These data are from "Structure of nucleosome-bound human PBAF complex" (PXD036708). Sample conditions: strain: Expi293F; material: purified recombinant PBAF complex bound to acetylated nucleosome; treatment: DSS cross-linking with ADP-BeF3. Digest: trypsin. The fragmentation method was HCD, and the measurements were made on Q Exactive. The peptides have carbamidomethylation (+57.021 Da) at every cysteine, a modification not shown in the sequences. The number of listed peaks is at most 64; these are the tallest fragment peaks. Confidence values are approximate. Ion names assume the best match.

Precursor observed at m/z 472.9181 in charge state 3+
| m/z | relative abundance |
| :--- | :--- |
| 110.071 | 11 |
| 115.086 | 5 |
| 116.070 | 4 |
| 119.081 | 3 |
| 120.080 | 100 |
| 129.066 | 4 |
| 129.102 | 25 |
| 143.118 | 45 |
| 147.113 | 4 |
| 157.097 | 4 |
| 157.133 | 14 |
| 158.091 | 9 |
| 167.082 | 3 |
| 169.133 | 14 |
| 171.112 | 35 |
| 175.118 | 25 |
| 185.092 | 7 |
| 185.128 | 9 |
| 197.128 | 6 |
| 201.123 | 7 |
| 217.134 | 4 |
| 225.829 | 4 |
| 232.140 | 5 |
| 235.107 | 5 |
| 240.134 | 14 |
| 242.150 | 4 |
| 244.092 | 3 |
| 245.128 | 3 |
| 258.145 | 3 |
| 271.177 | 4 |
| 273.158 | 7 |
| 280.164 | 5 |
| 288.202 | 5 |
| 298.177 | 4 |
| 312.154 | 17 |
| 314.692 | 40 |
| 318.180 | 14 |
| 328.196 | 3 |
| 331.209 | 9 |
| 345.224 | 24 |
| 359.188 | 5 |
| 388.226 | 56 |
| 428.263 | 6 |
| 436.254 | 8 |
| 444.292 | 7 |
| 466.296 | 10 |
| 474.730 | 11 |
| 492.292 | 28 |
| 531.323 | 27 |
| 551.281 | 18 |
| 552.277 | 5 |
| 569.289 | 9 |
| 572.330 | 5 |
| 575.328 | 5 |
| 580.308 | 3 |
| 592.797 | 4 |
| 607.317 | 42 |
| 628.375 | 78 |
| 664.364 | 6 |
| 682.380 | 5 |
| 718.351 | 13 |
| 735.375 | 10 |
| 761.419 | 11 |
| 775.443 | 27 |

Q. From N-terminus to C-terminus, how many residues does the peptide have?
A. The peptide is 12 residues long.

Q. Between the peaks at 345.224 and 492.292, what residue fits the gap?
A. A residue mass of 147.068, that of phenylalanine (F), matches the observed gap of 147.068.

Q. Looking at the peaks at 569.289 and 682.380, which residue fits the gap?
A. The step is 113.091; leucine or isoleucine (L/I) has residue mass 113.084 and matches it.

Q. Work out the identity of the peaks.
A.
| m/z | ion |
|---|---|
| 175.12 | y1 +R |
| 288.20 | y2 +L |
| 345.22 | y3 +G |
| 492.29 | y4 +F |
| 607.32 | y5 +N[+0.9840] |
| 735.38 | y6 +Q |
| 580.31 | y10 2+ |
| 258.15 | b2 +EK |
| 569.29 | b5 +PVD |
| 682.38 | b6 +L |
| 158.09 | y1-NH3 |
| 271.18 | y2-NH3 |
| 328.20 | y3-NH3 |
| 718.35 | y6-NH3 |
| 240.13 | b2-H2O |
| 436.25 | b4-H2O |
| 551.28 | b5-H2O |
| 664.36 | b6-H2O |
| 312.15 | internal-PVD |
| 318.18 | internal-FGL |
| 120.08 | immonium F |

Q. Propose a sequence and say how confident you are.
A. EKPVDLQN[+0.9840]FGLR 0.99

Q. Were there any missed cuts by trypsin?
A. None present.

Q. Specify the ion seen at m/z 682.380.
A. The m/z 682.380 peak is b6, meaning the first 6 residues (EKPVDL), charge 1+.

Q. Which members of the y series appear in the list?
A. y1, y2, y3, y4, y5, y6 and y10.

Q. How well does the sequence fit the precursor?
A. The calculated m/z is 472.9209, so the error is -5.9 ppm.